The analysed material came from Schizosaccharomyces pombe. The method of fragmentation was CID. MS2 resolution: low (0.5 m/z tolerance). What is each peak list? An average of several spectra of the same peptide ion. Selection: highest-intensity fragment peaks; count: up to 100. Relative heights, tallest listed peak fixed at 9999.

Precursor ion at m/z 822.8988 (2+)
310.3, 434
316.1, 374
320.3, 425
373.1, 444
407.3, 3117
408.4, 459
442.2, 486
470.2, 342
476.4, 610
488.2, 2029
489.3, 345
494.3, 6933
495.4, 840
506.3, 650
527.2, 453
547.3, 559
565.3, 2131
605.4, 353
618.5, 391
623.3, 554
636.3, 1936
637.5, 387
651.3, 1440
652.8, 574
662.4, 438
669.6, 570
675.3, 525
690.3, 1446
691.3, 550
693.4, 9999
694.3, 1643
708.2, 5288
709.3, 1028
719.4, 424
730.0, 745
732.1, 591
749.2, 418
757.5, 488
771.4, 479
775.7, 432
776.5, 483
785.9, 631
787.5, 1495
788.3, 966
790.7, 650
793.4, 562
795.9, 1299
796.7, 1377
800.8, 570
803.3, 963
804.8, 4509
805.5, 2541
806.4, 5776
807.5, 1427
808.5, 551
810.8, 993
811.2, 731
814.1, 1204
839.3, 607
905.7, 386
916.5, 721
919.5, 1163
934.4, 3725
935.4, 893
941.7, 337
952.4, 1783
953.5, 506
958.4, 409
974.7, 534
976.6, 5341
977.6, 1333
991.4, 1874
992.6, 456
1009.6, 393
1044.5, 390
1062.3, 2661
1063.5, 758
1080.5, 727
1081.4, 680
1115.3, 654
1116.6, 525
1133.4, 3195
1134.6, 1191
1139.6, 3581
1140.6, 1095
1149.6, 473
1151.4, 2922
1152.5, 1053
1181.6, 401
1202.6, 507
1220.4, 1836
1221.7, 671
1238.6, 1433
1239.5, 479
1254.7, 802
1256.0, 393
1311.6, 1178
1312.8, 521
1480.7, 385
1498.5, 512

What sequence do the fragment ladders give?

The precursor ion (m/z 822.8988, charge 2+) has a neutral mass of 1643.783 Da.

From the C-terminus, the y series, with water plus one proton (19.018) as its origin:
y2 310.3: +291.3 = possibly K/Q + Y (order not shown)
y3 407.3: +97.0 = P
y4 494.3: +87.0 = S
y5 565.3: +71.0 = A
y6 636.3: +71.0 = A
y7 693.4: +57.1 = G
y8 806.4: +113.0 = L/I
y9 919.5: +113.1 = L/I
y10 976.6: +57.1 = G
y11 1139.6: +163.0 = Y
y12 1254.7: +115.1 = D
y13 1311.6: +56.9 = G
The whole peptide (MH+) lies 333.2 above the last y ion, matching possibly F + W, or M(+15.99) + W (order not shown)

b ions in order from the N-terminus, measured from a proton (1.007):
b? 506.3: +505.3 = an unresolved gap
b? 839.3: +333.0 = possibly F + W, or M(+15.99) + W (order not shown)
b? 952.4: +113.1 = L/I
b? 1009.6: +57.2 = G
b? 1080.5: +70.9 = A
b? 1151.4: +70.9 = A
b? 1238.6: +87.2 = S
Between the last b ion and the whole peptide (MH+ - H2O): 388.2 = an unresolved gap

Reading, N- to C-terminus: {333.2}GDYGLLGAASP{291.3} (unresolved stretches are given as masses). Each L may be isoleucine.

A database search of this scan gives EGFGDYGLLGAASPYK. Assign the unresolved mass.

EGF weighs 333.132, for the gap of 333.2.
YK weighs 291.158, for the gap of 291.3.
Calculated mass 1643.783 Da; observed 1643.783 Da.

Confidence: high, 99%
Fragment annotation: 310.3 y2 | 407.3 y3 | 494.3 y4 | 565.3 y5 | 636.3 y6 | 693.4 y7 | 806.4 y8 | 919.5 y9 | 976.6 y10 | 1139.6 y11 | 1254.7 y12 | 1311.6 y13 | 730.0 y14^2 | 506.3 b5 | 839.3 b8 | 952.4 b9 | 1009.6 b10 | 1080.5 b11 | 1151.4 b12 | 1238.6 b13 | 547.3 y5-18 | 675.3 y7-18 | 316.1 b3-18 | 373.1 b4-18 | 488.2 b5-18 | 651.3 b6-18 | 708.2 b7-18 | 934.4 b9-18 | 991.4 b10-18 | 1480.7 b15-18 | 814.1 parent-18^2 | 408.4 y3+i | 489.3 b5-18+i | 495.4 y4+i | 694.3 y7+i | 709.3 b7-18+i | 807.5 y8+i | 935.4 b9-18+i | 953.5 b9+i | 977.6 y10+i | 992.6 b10-18+i | 1140.6 y11+i | 1152.5 b12+i | 1239.5 b13+i